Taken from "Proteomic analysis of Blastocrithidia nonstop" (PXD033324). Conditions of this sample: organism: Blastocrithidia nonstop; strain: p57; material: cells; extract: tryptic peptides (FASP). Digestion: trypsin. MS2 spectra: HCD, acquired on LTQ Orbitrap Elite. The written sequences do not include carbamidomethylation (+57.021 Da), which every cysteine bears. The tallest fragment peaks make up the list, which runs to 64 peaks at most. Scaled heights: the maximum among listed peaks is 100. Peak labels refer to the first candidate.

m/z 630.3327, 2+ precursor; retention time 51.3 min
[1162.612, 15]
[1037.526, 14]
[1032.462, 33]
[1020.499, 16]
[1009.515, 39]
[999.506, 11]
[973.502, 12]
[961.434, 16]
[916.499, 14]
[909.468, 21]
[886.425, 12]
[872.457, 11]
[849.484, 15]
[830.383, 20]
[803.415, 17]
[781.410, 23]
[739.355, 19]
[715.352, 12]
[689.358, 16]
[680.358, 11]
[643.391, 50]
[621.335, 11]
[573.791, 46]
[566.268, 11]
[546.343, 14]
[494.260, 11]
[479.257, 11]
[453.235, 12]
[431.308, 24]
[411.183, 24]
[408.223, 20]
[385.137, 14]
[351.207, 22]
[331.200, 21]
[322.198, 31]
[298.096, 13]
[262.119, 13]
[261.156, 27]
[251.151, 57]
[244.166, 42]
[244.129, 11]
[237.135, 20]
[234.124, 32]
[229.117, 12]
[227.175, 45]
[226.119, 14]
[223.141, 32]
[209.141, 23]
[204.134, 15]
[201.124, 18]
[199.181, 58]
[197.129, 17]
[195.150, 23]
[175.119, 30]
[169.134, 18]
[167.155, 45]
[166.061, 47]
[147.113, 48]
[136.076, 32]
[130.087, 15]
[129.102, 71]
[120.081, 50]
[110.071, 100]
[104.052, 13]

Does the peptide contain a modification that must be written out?
Nope.

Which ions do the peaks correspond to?
110.071 → H immonium
120.081 → F immonium
129.102 → y1-H2O
130.087 → y1-NH3
147.113 → y1
244.129 → y2-NH3
251.151 → b2
261.156 → y2
408.223 → y3
411.183 → b3
573.791 → y9++
739.355 → b6
849.484 → y7
999.506 → b8
1009.515 → y8

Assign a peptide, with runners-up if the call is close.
{"IHCLNTLFNK": "near certain"}

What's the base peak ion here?
m/z 110.071 is due to H immonium, that is, the immonium ion of histidine.

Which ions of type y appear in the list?
y1, y2, y3, y7, y8 and y9.

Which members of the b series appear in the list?
b2, b3, b6 and b8.